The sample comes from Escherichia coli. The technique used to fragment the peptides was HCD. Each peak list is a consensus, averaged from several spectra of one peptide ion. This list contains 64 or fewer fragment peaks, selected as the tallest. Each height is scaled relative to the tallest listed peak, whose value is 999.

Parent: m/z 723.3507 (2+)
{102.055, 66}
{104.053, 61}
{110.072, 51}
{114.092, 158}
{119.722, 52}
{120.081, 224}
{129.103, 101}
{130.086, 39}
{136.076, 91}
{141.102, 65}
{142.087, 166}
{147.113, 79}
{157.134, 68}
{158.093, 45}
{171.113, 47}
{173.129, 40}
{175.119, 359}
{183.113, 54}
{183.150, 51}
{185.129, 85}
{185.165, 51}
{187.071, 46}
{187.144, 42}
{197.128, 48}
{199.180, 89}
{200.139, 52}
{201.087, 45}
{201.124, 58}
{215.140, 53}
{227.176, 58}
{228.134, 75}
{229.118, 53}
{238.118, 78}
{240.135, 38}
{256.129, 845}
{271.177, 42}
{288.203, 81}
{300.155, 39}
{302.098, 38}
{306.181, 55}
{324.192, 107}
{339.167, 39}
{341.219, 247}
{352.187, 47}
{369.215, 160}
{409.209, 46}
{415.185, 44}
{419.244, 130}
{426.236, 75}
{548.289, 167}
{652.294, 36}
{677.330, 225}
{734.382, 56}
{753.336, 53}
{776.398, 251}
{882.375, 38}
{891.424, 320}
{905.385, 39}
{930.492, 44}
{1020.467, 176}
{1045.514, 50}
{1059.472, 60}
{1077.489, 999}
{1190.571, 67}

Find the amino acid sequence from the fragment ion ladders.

The 2+ precursor at m/z 723.3507 corresponds to a neutral mass of 1444.687 Da.

We read the y series from the C-terminus, starting from water plus a proton (19.018):
y1 175.119: +156.101 = R
y2 288.203: +113.084 = L/I
y3 419.244: +131.041 = M
y4 548.289: +129.045 = E
y5 677.330: +129.041 = E
y6 776.398: +99.068 = V
y7 891.424: +115.026 = D
y8 1020.467: +129.043 = E
y9 1077.489: +57.022 = G
y10 1190.571: +113.082 = L/I
Difference between MH+ and the last y ion: 255.12 = a gap (residues unknown)

b-ion ladder, read starting at the N-terminus, from a single proton (1.007):
b1 142.087: +141.080 = L/I with the terminal +27.99
b2 256.129: +114.042 = N
b3 369.215: +113.086 = L/I
b4 426.236: +57.021 = G

The matched peptide is (+27.99)-LNIGEDVEEMLR, calculated mass 1444.687 Da. The mass differences alone cannot distinguish L from I.

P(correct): 99%
Fragment ions: 175.119: y1; 288.203: y2; 419.244: y3; 548.289: y4; 677.330: y5; 776.398: y6; 891.424: y7; 1020.467: y8; 1077.489: y9; 1190.571: y10; 142.087: b1; 256.129: b2; 369.215: b3; 426.236: b4; 158.093: y1-NH3; 271.177: y2-NH3; 1059.472: y9-H2O; 238.118: b2-H2O; 352.187: b3-NH3; 409.209: b4-NH3; 652.294: b6-H2O; 114.092: a1; 228.134: a2; 341.219: a3; 171.113: internal IG; 187.071: internal GE; 201.124: internal VE-CO; 229.118: internal VE; 300.155: internal IGE; 302.098: internal GED; 415.185: internal IGED; 102.055: imm E; 104.053: imm M